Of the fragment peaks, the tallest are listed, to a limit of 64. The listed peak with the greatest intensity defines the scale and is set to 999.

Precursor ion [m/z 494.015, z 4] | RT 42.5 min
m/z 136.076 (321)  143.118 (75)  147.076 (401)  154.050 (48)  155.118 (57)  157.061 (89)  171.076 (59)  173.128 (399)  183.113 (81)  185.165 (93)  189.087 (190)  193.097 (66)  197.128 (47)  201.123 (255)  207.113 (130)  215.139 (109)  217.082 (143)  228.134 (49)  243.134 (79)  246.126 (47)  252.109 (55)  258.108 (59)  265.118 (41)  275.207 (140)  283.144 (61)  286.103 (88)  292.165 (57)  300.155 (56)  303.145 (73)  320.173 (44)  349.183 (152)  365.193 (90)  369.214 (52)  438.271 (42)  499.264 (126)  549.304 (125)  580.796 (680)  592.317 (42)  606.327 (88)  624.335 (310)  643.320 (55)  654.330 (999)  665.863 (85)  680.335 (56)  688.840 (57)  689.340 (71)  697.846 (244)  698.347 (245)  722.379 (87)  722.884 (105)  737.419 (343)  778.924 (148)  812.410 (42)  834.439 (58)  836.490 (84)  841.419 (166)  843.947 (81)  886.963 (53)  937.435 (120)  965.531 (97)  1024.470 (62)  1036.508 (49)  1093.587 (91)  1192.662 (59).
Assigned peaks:
136.076,imm Y
173.128,a2
183.113,b2-H2O
201.123,b2
275.207,y2
300.155,internal-LEG
365.193,internal-LNH
369.214,y6^2
438.271,y3
606.327,y5-H2O
624.335,y5
722.379,y12^2
722.884,y12^2 isotope
737.419,y6
778.924,y13^2
834.439,y14-H2O^2
836.490,y7
886.963,y15^2
965.531,y8
1093.587,y9
1192.662,y10
Candidate peptides:
1. LSSELNHVQEVLEGYKK, 0.99
Chemical formula: C87H141N23O29
Intensity explained: 34%
Source protein: IF rod domain-containing protein (LOC102185436, A0A452FL68)
Position in protein: 177-193
Protein's organism: Capra hircus
Measured neutral mass: 1972.031 Da
Order taken from the database: L1-S2, S3-E4, N6-H7, E13-G14

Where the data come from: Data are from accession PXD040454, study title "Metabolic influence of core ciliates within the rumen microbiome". The origin of the sample is Capra hircus. Experimental condition: material: rumen fluid. Protein cleavage by trypsin. Instrument of acquisition: Q Exactive HF.